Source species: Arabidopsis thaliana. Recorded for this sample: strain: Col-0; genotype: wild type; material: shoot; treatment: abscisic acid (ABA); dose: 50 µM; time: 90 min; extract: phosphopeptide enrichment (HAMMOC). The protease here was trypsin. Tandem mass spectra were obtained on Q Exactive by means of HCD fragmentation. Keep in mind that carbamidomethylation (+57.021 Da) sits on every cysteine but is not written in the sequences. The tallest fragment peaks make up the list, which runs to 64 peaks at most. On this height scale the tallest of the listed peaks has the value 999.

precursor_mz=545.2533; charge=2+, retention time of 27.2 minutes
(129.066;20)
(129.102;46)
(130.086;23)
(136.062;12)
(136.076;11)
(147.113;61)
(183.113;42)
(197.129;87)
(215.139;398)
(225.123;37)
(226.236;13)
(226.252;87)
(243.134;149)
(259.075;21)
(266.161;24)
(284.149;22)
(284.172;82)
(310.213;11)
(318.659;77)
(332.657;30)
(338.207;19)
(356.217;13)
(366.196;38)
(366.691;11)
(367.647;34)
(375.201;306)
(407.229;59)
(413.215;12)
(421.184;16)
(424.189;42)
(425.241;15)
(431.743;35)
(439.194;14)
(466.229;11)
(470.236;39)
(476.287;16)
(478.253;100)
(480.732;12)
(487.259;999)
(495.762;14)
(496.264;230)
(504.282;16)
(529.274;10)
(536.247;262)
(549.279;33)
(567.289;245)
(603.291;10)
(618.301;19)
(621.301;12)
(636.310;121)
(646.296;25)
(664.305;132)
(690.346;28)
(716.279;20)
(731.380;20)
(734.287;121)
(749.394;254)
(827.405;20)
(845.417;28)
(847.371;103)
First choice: EIIS(+79.97)PGEHK
Match confidence: very high
Lower-ranked matches: nothing close
Mods: phosphorylation on S4 | Mass error: +1.6 ppm | Matched intensity: 60% | Bonds covered: 8 of 8 | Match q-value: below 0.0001 | Neutral mass: 1088.492 Da | Residues whose order the peaks leave open: none
Annotation:
147.113  y1 +K
284.172  y2 +H
413.215  y3 +E
470.236  y4 +G
567.289  y5 +P
284.149  y5++
734.287  y6 +S(+79.97)
367.647  y6++
847.371  y7 +I
424.189  y7++
480.732  y8++ +I
243.134  b2 +EI
356.217  b3 +I
129.102  y1-H2O
130.086  y1-NH3
266.161  y2-H2O
549.279  y5-H2O
636.310  y6-H3PO4
716.279  y6-H2O
318.659  y6-H3PO4++
749.394  y7-H3PO4
375.201  y7-H3PO4++
431.743  y8-H3PO4++
225.123  b2-H2O
338.207  b3-H2O
425.241  b4-H3PO4
845.417  b8-H3PO4
215.139  a2
496.264  parent-H3PO4++
536.247  parent-H2O++
421.184  int. PGEH